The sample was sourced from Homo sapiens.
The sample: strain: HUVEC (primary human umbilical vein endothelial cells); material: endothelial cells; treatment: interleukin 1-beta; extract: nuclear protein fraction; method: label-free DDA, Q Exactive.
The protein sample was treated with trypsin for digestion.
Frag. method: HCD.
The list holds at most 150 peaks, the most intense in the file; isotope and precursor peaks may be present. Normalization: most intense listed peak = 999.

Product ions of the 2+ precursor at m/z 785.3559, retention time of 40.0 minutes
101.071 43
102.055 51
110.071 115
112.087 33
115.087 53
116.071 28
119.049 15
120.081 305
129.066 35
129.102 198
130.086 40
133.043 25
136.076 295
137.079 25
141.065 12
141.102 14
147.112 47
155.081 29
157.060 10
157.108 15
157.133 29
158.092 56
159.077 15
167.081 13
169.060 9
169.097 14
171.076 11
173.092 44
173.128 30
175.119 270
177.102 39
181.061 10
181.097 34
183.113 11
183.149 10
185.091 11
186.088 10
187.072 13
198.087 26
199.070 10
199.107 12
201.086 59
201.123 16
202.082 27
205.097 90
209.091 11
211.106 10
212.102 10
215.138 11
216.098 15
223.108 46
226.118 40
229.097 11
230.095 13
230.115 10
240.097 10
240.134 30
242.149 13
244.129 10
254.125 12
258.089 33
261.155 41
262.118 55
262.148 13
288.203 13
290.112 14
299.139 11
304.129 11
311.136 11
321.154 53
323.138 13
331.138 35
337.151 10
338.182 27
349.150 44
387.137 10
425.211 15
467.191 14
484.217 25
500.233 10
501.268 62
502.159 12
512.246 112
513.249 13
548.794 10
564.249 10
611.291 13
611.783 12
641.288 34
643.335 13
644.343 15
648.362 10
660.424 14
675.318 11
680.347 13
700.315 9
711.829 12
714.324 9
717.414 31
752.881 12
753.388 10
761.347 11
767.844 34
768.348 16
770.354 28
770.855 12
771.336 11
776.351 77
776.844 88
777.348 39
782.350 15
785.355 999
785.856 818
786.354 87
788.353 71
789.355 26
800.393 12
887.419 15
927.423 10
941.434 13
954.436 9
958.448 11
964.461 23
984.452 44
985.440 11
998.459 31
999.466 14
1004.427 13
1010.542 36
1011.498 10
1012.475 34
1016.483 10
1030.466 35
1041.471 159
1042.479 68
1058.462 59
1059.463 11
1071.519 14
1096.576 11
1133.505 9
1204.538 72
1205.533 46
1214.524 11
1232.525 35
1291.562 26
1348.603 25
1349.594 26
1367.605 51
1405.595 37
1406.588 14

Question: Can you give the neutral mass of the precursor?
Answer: By the relation M = (m/z − 1.00728) × 2, M is 1568.697 Da.

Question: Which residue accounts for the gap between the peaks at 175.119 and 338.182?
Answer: They sit 163.063 apart, and that matches tyrosine (Y) (residue mass 163.063).

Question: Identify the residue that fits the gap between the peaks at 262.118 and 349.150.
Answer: For a gap of 87.032, the match is serine (S), with residue mass 87.032.

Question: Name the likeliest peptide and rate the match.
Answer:
1. FGGSYGGRFESSYR [confident]

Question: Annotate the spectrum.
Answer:
ion	m/z
y(1)+	175.12
y(2)+	338.18
y(3)+	425.21
y(4)+	512.25
y(5)+	641.29
y(6)+	788.35
y(10)++	611.29
y(13)++	711.83
b(2)+	205.10
b(3)+	262.12
b(4)+	349.15
b(8)+	782.35
b(10)+	1058.46
b(12)+	1232.53
y(1)-H2O+	157.11
y(1)-NH3+	158.09
y(2)-NH3+	321.15
y(6)-H2O+	770.35
y(6)-NH3+	771.34
y(7)-NH3+	927.42
y(8)-NH3+	984.45
y(9)-NH3+	1041.47
y(10)-NH3+	1204.54
y(11)-NH3+	1291.56
y(12)-NH3+	1348.60
y(13)-NH3+	1405.60
b(4)-H2O+	331.14
b(11)-H2O++	564.25
b(12)-H2O+	1214.52
a(2)+	177.10
a(10)+	1030.47
prec-H2O++	776.35
prec-NH3++	776.84
prec++	785.36
internal GGS	202.08
Imm-E	102.06
Imm-R-NH3	112.09
Imm-F	120.08
Imm-Y	136.08
Imm-Y iso1	137.08
y(4)+ iso1	513.25
prec-NH3++ iso1	777.35
prec++ iso1	785.86
prec++ iso2	786.35
y(6)+ iso1	789.36
y(9)-NH3+ iso1	1042.48
b(10)+ iso1	1059.46
y(10)-NH3+ iso1	1205.53
y(13)-NH3+ iso1	1406.59

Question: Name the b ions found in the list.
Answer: b2, b3, b4, b8, b10 and b12.

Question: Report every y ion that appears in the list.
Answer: y1, y2, y3, y4, y5, y6, y10 and y13.

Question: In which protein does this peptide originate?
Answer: DBIRD complex subunit ZNF326 (ZNF326, Q5BKZ1), residues 103 to 116.